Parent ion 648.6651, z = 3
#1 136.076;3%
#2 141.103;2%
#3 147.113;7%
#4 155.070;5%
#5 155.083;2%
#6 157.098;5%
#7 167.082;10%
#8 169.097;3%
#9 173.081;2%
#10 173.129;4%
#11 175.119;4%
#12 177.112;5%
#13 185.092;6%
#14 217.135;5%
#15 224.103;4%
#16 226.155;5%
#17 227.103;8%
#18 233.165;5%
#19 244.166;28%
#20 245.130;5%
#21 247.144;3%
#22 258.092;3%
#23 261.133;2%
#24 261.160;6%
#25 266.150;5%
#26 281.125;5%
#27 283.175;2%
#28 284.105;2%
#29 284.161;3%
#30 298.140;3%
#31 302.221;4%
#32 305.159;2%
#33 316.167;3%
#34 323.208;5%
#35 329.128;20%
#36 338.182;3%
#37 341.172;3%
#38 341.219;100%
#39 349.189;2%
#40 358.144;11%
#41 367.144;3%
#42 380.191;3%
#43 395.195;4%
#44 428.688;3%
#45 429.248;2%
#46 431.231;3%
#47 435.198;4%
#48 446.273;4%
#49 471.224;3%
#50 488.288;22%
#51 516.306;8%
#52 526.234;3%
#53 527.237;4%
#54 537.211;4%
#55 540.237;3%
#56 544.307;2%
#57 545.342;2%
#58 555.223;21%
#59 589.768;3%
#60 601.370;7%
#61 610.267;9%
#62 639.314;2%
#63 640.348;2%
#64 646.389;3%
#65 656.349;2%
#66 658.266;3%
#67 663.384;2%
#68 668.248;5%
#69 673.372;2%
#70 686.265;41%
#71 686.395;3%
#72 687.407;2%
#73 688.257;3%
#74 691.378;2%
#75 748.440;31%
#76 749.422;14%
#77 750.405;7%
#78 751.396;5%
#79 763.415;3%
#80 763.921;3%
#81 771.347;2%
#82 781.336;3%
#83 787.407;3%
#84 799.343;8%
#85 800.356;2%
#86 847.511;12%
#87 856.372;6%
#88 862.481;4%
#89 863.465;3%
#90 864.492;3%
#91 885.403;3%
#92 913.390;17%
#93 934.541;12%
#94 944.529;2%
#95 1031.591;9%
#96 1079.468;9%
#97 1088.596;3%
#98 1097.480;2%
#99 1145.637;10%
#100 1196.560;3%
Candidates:
  C[Carbamidomethyl]PAPEMLGGPSVFIFPPK [98%]
Modified residues: carbamidomethylation on C1
Elemental formula: C91H138N20O23S2
Theoretical neutral mass: 1942.9685 Da
Error: +2.5 ppm
Measured neutral mass: 1942.973 Da
Stretches of unproven order: C1-P2, P4-E5
Annotation:
| m/z | ion |
|---|---|
| 341.22 | y3 |
| 686.27 | b6 |
| 748.44 | y6 |
| 244.17 | y2 |
| 488.29 | y4 |
| 555.22 | b5 |
| 329.13 | b3 |
| 913.39 | b9 |
| 934.54 | y8 |
| 847.51 | y7 |
| 358.14 | internal PEM |
| 167.08 | internal PS-H2O |
| 1145.64 | y11 |
| 1031.59 | y9 |
| 1079.47 | b11-H2O |
| 799.34 | b7 |
| 227.10 | internal PE |
| 516.31 | y9++ |
| 601.37 | y5 |
| 147.11 | y1 |
| 185.09 | internal PS |
| 261.16 | internal FI |
| 856.37 | b8 |
| 668.25 | b6-H2O |
| 245.13 | internal ML |
| 323.21 | y3-H2O |
| 157.10 | internal PS-CO |
| 751.40 | y14-NH3++ |
| 266.15 | internal PAP |
| 233.17 | internal FI-CO |
| 226.16 | y2-H2O |
| 395.20 | internal PAPE |
| 537.21 | b5-H2O |
| 258.09 | b2 |
| 431.23 | internal PSVF |
| 471.22 | internal PEML |
| 284.16 | internal PSV |
| 526.23 | internal PAPEM |
| 885.40 | a9 |
| 781.34 | b7-H2O |
| 658.27 | a6 |
| 169.10 | internal PA |
| 1196.56 | b12 |
| 247.14 | internal VF |
| 298.14 | internal APE |
| 639.31 | internal PAPEML |
| 691.38 | internal PSVFIF |
| 141.10 | internal PA-CO |
| 155.08 | internal GP |
| 1097.48 | b11 |

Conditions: The sample was prepared from Ursus arctos arctos. Sample details: material: blood plasma (EDTA); extract: 50K MWCO filter permeate. The enzyme used for digestion was trypsin. Instrument: Q Exactive HF (fragmentation by HCD).